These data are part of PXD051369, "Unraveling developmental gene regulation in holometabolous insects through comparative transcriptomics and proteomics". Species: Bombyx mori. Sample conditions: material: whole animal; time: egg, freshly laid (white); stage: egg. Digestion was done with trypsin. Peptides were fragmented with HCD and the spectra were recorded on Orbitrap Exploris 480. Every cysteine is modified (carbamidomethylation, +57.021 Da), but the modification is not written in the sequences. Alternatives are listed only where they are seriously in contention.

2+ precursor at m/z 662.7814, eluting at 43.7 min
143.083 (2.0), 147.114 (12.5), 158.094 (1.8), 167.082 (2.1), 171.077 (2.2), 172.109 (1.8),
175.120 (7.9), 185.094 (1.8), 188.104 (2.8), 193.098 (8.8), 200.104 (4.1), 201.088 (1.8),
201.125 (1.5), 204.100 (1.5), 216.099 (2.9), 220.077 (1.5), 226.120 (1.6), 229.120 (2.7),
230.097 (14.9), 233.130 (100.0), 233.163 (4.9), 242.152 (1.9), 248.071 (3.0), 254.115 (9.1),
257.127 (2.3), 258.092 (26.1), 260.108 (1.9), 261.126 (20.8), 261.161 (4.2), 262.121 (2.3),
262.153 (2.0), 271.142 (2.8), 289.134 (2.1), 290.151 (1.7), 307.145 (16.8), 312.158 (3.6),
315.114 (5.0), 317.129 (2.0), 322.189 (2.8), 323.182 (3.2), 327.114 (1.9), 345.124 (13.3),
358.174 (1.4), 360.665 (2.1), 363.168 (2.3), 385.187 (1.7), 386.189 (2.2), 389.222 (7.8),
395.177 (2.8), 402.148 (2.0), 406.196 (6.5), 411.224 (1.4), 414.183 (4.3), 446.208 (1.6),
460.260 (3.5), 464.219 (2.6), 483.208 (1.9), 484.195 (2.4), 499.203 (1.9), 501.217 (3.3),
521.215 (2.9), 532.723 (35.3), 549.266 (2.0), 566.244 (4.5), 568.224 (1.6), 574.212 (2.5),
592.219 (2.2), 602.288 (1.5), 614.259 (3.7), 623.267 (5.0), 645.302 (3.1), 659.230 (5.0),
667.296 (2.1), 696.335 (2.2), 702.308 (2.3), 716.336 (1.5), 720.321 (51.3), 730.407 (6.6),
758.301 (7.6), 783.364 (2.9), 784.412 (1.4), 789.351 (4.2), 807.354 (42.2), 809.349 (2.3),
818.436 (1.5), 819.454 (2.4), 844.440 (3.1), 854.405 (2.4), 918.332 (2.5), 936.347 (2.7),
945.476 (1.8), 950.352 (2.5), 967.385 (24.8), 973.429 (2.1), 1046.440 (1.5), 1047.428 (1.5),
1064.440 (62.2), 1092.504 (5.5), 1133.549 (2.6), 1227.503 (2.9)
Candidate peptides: {"PYPCSPGCVCK": "99%"}
Modified residues: only the fixed ones | Monoisotopic mass: 1323.5410 Da | Precursor error: +5.5 ppm | Share of listed intensity explained: 72% | Bond coverage: 9 of 10 | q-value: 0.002 | Neutral mass: 1323.548 Da
Assignments:
y1+: 147.114
y2+: 307.145
y4+: 566.244
y5+: 623.267
y6+: 720.321
y6++: 360.665
y7+: 807.354
y8+: 967.385
y8++: 484.195
y9+: 1064.440
y9++: 532.723
y10+: 1227.503
y10++: 614.259
b2+: 261.126
y2-H2O+: 289.134
y7-H2O+: 789.351
y7-H2O++: 395.177
y8-NH3+: 950.352
a2+: 233.130
SP-H2O internal: 167.082
SP internal: 185.094
CS-CO internal: 220.077
PC-CO internal: 230.097
CS internal: 248.071
PC internal: 258.092
CV internal: 260.108
PGC internal: 315.114
GCV internal: 317.129
PCS-H2O internal: 327.114
PCS internal: 345.124
CSPG internal: 402.148
PGCV internal: 414.183
PCSPG internal: 499.203
PGCVC internal: 574.212
PCSPGC internal: 659.230